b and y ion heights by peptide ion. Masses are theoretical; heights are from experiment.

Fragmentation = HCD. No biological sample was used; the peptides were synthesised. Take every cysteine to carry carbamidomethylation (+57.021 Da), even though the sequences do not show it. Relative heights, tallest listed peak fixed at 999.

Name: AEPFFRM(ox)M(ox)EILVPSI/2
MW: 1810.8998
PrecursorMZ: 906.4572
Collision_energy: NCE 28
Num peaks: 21
132.102 3 y1
201.087 28 b2
219.134 81 y2
298.140 5 b3
316.187 999 y3
415.255 76 y4
445.208 4 b4
586.249 82 b9++
592.277 7 b5
642.791 228 b10++
684.357 16 y11++
699.333 187 b11++
748.378 9 b6
748.867 38 b12++
797.394 4 b13++
895.413 3 b7
1042.448 4 b8
1171.491 18 b9
1284.575 47 b10
1397.659 74 b11
1496.728 430 b12

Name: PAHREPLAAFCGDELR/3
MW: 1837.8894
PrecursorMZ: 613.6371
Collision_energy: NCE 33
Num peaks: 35
169.097 163 b2
175.119 172 y1
231.632 12 b4++
288.203 289 y2
296.154 195 b5++
306.156 32 b3
344.680 377 b6++
375.166 173 y6++
401.222 532 b7++
417.246 252 y3
436.741 900 b8++
448.700 132 y7++
462.257 66 b4
472.259 733 b9++
484.219 30 y8++
532.273 104 y4
545.793 133 b10++
589.294 810 y5
591.300 227 b5
625.809 38 b11++
688.353 20 b6
711.833 29 b13++
749.325 999 y6
767.378 99 y13++
801.437 125 b7
835.907 301 y14++
871.426 251 y15++
872.474 271 b8
896.393 540 y7
943.511 339 b9
967.430 299 y8
1038.467 240 y9
1090.579 88 b10
1151.551 21 y10
1248.604 28 y11

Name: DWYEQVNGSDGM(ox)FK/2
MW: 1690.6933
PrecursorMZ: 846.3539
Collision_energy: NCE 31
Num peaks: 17
147.113 83 y1
294.181 94 y2
302.114 999 b2
441.217 37 y3
465.177 228 b3
498.238 224 y4
594.219 129 b4
613.265 95 y5
700.297 80 y6
722.278 61 b5
757.319 334 y7
821.346 90 b6
871.361 653 y8
970.430 361 y9
1098.488 197 y10
1227.531 215 y11
1390.594 77 y12

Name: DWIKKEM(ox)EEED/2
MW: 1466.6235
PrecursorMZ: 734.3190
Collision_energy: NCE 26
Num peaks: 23
134.045 47 y1
263.087 80 y2
302.114 999 b2
392.130 48 y3
415.198 211 b3
521.173 33 y4
527.224 37 y8++
538.758 53 b8++
543.293 9 b4
583.766 269 y9++
603.279 367 b9++
667.800 766 b10++
668.208 26 y5
671.388 57 b5
676.806 587 y10++
797.251 26 y6
800.430 87 b6
925.346 189 y7
947.466 43 b7
1053.440 274 y8
1076.508 57 b8
1166.525 126 y9
1205.551 56 b9

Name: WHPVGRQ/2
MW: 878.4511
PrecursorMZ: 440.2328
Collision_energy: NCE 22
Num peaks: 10
147.076 2 y1
278.664 10 y5++
324.146 605 b2
347.193 69 y6++
360.199 5 y3
367.198 4 b6++
459.267 8 y4
520.267 1 b4
556.320 999 y5
693.379 5 y6

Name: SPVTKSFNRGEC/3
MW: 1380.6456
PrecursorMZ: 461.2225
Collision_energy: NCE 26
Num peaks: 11
179.048 229 y1
185.092 172 b2
499.230 166 y8++
549.753 569 y9++
599.288 999 y10++
602.309 89 b11++
635.257 99 y5
647.814 341 y11++
782.325 88 y6
869.357 277 y7
997.452 61 y8

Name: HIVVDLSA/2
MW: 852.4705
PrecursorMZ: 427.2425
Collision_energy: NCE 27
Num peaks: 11
177.087 605 y2
251.150 334 b2
282.661 21 b5++
290.171 12 y3
339.203 6 b6++
350.219 191 b3
382.719 64 b7++
449.287 156 b4
564.314 999 b5
677.398 565 b6
764.430 50 b7